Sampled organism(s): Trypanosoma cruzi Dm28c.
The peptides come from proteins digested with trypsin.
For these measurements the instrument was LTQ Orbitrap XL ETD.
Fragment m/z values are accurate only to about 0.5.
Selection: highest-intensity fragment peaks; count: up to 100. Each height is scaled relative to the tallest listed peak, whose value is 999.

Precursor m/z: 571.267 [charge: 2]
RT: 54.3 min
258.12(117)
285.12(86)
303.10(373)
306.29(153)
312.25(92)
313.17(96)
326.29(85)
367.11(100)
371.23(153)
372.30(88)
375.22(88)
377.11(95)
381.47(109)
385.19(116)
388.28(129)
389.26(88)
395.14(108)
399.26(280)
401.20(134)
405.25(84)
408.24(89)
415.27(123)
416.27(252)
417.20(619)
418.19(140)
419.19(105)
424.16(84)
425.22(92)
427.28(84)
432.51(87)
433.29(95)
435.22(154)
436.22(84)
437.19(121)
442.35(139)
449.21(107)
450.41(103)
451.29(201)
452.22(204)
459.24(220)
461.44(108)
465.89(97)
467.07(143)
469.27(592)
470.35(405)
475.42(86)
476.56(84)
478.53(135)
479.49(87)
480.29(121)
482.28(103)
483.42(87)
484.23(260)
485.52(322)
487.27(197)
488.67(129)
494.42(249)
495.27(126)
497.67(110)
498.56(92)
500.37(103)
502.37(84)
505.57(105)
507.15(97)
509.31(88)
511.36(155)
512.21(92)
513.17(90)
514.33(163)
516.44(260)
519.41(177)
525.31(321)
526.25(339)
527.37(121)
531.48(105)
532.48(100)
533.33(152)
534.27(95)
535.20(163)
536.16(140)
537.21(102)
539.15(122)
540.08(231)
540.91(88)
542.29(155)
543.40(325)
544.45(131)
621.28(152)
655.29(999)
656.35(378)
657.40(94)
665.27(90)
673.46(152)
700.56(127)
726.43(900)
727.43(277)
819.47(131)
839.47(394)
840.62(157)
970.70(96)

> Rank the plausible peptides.
GNMLAWYMR - 99%

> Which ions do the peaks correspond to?
285.12 b3-H2O
303.10 b3
306.29 y2
399.26 b4-NH3
416.27 b4
451.29 y3-H2O
452.22 y3-NH3
469.27 y3
487.27 b5
655.29 y4
656.35 y4 M+1
726.43 y5
727.43 y5 M+1
839.47 y6
840.62 y6 M+1

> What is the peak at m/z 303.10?
The signal at m/z 303.10 is annotated b3: the first 3 residues (GNM), charge 1+.

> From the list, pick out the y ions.
y2, y3, y4, y5 and y6.

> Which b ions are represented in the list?
b3, b4 and b5.

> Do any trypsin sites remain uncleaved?
No missed sites.